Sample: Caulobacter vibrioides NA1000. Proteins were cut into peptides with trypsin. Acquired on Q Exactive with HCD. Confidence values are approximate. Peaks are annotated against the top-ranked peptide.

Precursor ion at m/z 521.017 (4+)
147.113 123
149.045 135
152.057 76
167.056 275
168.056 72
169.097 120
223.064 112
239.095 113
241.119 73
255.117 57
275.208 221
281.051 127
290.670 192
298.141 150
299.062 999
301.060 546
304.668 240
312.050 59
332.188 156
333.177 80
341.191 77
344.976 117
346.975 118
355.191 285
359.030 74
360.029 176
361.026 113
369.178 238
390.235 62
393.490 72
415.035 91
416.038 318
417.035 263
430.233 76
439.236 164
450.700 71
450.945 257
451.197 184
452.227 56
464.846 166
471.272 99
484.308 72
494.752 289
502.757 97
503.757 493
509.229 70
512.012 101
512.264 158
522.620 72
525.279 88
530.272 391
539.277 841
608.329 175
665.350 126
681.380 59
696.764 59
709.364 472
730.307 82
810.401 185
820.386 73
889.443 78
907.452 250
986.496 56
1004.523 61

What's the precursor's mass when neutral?
The value is 2080.039 Da, the product of (m/z − 1.00728) and 4.

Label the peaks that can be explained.
y1 = 147.11; y2 = 275.21; y3 = 390.24; y7 = 810.40; y8 = 907.45; y9²⁺ = 502.76; b5 = 471.27; b6 = 608.33; b6²⁺ = 304.67; b7²⁺ = 355.19; b9²⁺ = 439.24; b10²⁺ = 503.76; b11²⁺ = 539.28; y8-H2O = 889.44; y9-H2O = 986.50; b9-H2O²⁺ = 430.23; b10-H2O²⁺ = 494.75; b11-H2O²⁺ = 530.27; int(PA) = 169.10; int(PAE) = 298.14; int(PAEA) = 369.18

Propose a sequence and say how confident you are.
SRVGAHTPAEAPPTGFDDKK
Confidence: 99%
Competing matches: none in contention

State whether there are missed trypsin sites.
It contains 2, located after R2 and K19.

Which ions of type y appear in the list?
y1, y2, y3, y7, y8 and y9.

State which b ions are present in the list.
b5, b6, b7, b9, b10 and b11.

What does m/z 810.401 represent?
m/z 810.401: y7, the last 7 residues (TGFDDKK), charge 1+.